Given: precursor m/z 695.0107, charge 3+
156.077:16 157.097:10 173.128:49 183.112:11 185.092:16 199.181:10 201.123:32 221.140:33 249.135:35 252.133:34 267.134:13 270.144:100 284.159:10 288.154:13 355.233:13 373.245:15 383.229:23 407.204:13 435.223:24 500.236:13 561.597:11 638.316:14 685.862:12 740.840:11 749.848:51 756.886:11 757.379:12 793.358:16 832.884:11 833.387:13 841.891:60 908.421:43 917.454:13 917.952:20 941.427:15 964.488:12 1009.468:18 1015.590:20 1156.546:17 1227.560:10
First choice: VTSIPSPSSAFTPAHATTSSH
Estimated confidence: high, 99%
Other contenders: none found
Modifications: none
Formula: C90H139N25O32
Monoisotopic mass: 2082.0018 Da
Intensity explained: 60%
Cleavages seen: 9 of 20
Protein: PDZ and LIM domain protein 5 (PDLIM5, Q96HC4)
Organism: Homo sapiens
Observed mass: 2082.010 Da
Fragment assignments: 156.077 (y1), 908.421 (y9), 1009.468 (y10), 1156.546 (y11), 749.848 (y15²⁺), 793.358 (y16²⁺), 841.891 (y17²⁺), 201.123 (b2), 288.154 (b3), 740.840 (y15-H2O²⁺), 832.884 (y17-H2O²⁺), 183.112 (b2-H2O), 270.144 (b3-H2O), 383.229 (b4-H2O), 173.128 (a2), 157.097 (internal PS-CO), 185.092 (internal PS), 407.204 (internal TPAH), 833.387 (y17-H2O²⁺ isotope)

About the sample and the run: The analysed material came from Homo sapiens. Experimental condition: strain: HCA2-hTert; material: primary fibroblasts; genotype: ATG5 knockout; treatment: heavy SILAC labeling (13C6 Arg, 13C6 Lys); time: 4 days of labeling; medium: SILAC MEM with 15% dialyzed FBS; setting: confluent quiescent culture; fraction: 6. Precursor fragmentation: HCD.